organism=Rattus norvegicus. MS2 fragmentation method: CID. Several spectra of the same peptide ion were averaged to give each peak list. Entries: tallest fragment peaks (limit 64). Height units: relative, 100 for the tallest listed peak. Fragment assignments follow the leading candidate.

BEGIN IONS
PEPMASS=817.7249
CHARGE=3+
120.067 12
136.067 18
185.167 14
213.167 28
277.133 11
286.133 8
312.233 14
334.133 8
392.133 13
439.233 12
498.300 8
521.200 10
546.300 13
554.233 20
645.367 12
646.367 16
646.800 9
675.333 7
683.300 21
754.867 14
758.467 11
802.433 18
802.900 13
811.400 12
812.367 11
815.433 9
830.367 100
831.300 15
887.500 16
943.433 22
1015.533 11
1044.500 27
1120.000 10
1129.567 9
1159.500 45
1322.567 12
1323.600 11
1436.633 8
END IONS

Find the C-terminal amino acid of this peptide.
It is lysine (K).

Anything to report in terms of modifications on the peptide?
No.

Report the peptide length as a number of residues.
20 residues long.

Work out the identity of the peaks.
439.233 is y(3)+ +YEK, 554.233 is y(4)+ +D, 683.300 is y(5)+ +E, 830.367 is y(6)+ +F, 943.433 is y(7)+ +I, 1044.500 is y(8)+ +T, 1159.500 is y(9)+ +D, 1322.567 is y(10)+ +Y, 1436.633 is y(11)+ +N, 1120.000 is y(18)++, 213.167 is b(2)+ +VL, 312.233 is b(3)+ +V, 498.300 is b(5)+ +AD, 645.367 is b(6)+ +F, 758.467 is b(7)+ +L, 887.500 is b(8)+ +E, 1015.533 is b(9)+ +Q, 1129.567 is b(10)+ +N, 812.367 is y(6)-H2O+, 185.167 is a(2)+, 521.200 is internal QNYD

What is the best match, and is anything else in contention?
VLVADFLEQNYDTIFEDYEK
Reliability: 99%

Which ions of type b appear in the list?
b2, b3, b5, b6, b7, b8, b9 and b10.